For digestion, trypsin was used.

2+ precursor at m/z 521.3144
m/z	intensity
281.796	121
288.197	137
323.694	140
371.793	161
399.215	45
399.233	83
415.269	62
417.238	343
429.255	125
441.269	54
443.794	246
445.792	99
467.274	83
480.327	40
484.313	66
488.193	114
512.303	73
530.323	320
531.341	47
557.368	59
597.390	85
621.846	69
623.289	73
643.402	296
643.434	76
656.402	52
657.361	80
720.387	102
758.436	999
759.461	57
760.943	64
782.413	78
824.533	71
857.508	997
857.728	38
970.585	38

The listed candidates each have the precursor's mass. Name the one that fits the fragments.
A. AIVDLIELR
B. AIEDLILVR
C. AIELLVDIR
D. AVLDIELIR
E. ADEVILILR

AIVDLIELR (A). b and y ions matched: 8 for A, 3 for B, 3 for C, 5 for D and 1 for E.

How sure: 0.99
Labelled peaks: 288.197 = y2, 399.215 = b4, 399.233 = y3-18, 417.238 = y3, 429.255 = y7(2+), 441.269 = IVDL internal, 512.303 = b5, 530.323 = y4, 643.402 = y5, 758.436 = y6, 857.508 = y7, 970.585 = y8